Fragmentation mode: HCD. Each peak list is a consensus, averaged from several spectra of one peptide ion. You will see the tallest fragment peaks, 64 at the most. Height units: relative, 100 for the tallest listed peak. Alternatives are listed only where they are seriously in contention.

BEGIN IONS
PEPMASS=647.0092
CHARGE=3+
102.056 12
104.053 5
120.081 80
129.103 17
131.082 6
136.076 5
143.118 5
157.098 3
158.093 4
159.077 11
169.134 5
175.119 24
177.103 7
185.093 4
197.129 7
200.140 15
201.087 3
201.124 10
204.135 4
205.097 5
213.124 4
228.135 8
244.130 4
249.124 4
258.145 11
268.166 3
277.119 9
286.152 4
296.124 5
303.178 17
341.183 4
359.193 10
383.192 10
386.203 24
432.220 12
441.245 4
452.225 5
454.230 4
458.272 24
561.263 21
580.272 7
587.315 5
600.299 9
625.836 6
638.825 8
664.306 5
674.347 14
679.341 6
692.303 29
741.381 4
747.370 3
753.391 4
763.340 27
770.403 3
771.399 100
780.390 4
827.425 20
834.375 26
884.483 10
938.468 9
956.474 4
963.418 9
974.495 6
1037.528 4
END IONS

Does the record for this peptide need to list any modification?
The answer is no.

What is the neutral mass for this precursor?
Multiplying (m/z − 1.00728) by 3 gives a neutral mass of 1938.006 Da.

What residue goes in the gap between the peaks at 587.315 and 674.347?
The residue mass of serine (S) is 87.032, which matches the gap of 87.032.

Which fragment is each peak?
175.119	y1
458.272	y4
587.315	y5
674.347	y6
771.399	y7
386.203	y7++
884.483	y8
159.077	b2
258.145	b3
359.193	b4
741.381	b8
956.474	b11
158.093	y1-NH3
441.245	y4-NH3
753.391	y7-H2O
341.183	b4-H2O
1037.528	b12-H2O
131.082	a2
244.130	int. GSV
268.166	int. PVA
383.192	int. PVAD
454.230	int. PVADA
102.056	imm E

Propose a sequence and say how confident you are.
- SAVTPVADAGSVIPSEPSVR [99%]

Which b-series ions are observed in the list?
b2, b3, b4, b8 and b11.

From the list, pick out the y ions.
y1, y4, y5, y6, y7 and y8.